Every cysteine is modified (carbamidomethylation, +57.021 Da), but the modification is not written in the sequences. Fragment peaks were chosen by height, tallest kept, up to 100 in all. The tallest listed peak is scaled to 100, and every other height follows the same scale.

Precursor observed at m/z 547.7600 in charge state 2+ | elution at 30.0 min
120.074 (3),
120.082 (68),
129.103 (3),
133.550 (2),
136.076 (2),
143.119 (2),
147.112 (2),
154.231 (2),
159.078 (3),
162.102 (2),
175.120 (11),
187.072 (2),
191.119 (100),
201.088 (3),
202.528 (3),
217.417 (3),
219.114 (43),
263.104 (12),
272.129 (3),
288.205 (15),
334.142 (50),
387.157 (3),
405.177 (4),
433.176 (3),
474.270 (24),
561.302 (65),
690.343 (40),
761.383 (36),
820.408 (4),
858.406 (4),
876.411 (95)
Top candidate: AFDAQ(deam)SGELR, very strong, 99%
Mods: deamidation on Q5 | Molecular formula: C46H71N13O18 | Theoretical neutral mass: 1093.5040 Da | Precursor error: +1.3 ppm | Matched intensity: 94% | Bonds covered: 7 of 9 | From protein: WD repeat-containing protein 86 (WDR86, Q86TI4) | Taxon: Homo sapiens | Observed mass: 1093.505 Da
Peak identities: y1 = 175.12; y2 = 288.21; y4 = 474.27; y5 = 561.30; y6 = 690.34; y7 = 761.38; y8 = 876.41; b2 = 219.11; b3 = 334.14; b4 = 405.18; y8-18 = 858.41; a2 = 191.12; int. DA-28 = 159.08; int. DA = 187.07; int. AQ(deam) = 201.09; int. FD = 263.10; F immonium = 120.08

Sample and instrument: The sample was taken from Homo sapiens. Proteins were digested with trypsin. How were the ions fragmented? By HCD.